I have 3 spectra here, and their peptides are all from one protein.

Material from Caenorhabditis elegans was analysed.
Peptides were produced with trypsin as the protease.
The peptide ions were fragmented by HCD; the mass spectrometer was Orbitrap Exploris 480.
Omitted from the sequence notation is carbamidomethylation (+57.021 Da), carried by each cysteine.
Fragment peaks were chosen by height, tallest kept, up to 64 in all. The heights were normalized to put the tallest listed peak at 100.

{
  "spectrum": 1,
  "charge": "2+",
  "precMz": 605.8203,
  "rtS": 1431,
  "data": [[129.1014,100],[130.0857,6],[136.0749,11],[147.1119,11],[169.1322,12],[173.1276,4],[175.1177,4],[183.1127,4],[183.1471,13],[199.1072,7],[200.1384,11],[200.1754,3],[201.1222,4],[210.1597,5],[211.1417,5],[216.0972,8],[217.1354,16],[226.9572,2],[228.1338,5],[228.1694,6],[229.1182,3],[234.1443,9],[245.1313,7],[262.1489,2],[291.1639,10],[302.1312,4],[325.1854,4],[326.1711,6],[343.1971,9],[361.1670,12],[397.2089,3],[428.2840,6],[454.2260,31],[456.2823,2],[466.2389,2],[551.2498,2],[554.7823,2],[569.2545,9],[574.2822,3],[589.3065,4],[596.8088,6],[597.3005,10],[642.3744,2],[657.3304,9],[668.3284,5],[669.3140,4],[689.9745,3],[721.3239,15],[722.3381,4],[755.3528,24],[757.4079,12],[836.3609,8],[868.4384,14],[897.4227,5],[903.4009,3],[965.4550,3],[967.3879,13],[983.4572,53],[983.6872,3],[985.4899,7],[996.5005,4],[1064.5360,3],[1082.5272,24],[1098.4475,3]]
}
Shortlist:
* KVDISVDYGSK (prob. 99%)
Peak assignments:
y1	147.1119
y2	234.1443
y3	291.1639
y4	454.2260
y5	569.2545
y6	668.3284
y7	755.3528
y8	868.4384
y9	983.4572
y10	1082.5272
b2	228.1694
b3	343.1971
b4	456.2823
b6	642.3744
b7	757.4079
b10	1064.5360
y1-H2O	129.1014
y1-NH3	130.0857
y5-H2O	551.2498
y9-H2O	965.4550
b2-H2O	210.1597
b2-NH3	211.1417
b3-H2O	325.1854
b3-NH3	326.1711
a2	200.1754
a4	428.2840
parent-H2O(2+)	596.8088
parent-NH3(2+)	597.3005
int. IS-CO	173.1276
int. IS-H2O	183.1127
int. IS	201.1222
int. DI	229.1182
int. SVD	302.1312
imm(Y)	136.0749

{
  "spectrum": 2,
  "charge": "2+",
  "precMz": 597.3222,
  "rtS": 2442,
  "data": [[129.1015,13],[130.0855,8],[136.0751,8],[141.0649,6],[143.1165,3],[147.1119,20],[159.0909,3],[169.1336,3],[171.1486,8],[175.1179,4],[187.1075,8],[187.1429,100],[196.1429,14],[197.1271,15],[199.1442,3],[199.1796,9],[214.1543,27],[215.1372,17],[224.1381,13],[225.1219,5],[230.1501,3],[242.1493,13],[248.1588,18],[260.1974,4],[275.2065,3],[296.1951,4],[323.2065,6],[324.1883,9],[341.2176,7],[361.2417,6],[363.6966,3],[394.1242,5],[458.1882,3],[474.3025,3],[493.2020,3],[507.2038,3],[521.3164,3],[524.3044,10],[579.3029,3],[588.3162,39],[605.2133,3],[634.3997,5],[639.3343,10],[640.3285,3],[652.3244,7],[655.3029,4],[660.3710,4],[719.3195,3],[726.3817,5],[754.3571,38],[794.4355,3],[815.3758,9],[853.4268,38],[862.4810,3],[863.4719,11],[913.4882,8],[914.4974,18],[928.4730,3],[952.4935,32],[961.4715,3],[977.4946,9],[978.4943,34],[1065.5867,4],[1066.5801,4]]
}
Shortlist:
* QLVVDDYLTK (prob. 99%)
Peak assignments:
y1	147.1119
y2	248.1588
y3	361.2417
y4	524.3044
y5	639.3343
y6	754.3571
y7	853.4268
y8	952.4935
y9	1065.5867
b2	242.1493
b3	341.2176
y1-H2O	129.1015
y1-NH3	130.0855
y2-H2O	230.1501
b2-H2O	224.1381
b2-NH3	225.1219
b3-H2O	323.2065
b3-NH3	324.1883
b6-H2O	652.3244
b8-H2O	928.4730
a2	214.1543
parent-H2O(2+)	588.3162
int. VV-CO	171.1486
int. LT-CO	187.1429
int. LT-H2O	197.1271
int. VV	199.1442
int. LT	215.1372
int. DDY	394.1242
int. DDYL	507.2038
imm(Y)	136.0751

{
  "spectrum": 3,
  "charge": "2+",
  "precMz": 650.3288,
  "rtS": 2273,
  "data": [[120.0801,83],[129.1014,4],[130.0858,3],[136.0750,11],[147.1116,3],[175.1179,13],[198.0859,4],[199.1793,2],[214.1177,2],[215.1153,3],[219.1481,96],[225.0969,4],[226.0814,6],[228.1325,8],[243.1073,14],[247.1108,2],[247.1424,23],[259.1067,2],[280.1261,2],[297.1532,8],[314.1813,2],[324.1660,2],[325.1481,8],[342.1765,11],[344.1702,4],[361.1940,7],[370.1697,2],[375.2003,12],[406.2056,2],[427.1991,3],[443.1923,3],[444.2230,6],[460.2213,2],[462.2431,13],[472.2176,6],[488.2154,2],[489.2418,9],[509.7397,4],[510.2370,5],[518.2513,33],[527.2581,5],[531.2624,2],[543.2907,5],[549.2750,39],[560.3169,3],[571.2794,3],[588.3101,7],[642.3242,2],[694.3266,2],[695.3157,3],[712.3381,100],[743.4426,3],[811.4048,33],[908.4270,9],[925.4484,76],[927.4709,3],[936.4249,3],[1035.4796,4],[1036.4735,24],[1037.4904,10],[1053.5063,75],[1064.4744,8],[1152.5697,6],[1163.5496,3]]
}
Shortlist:
* FVQNVYSTWR (prob. 99%)
Peak assignments:
y1	175.1179
y2	361.1940
y3	462.2431
y4	549.2750
y5	712.3381
y6	811.4048
y6(2+)	406.2056
y7	925.4484
y8	1053.5063
y8(2+)	527.2581
y9	1152.5697
b2	247.1424
b3	375.2003
b4	489.2418
b5	588.3101
y2-NH3	344.1702
y4-H2O	531.2624
y5-H2O	694.3266
y5-NH3	695.3157
y7-NH3	908.4270
y8-NH3	1036.4735
y8-H2O(2+)	518.2513
b4-NH3	472.2176
b5-NH3	571.2794
a2	219.1481
a5	560.3169
int. NV	214.1177
int. VQ	228.1325
int. QN	243.1073
int. VQN	342.1765
imm(F)	120.0801
imm(Y)	136.0750

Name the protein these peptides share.
La-related protein 1 (larp-1, D5MCN2).

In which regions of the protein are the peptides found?
KVDISVDYGSK (264-274), FVQNVYSTWR (1002-1011), QLVVDDYLTK (1121-1130).

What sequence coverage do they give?
A total of 31 of 1150 residues (3%).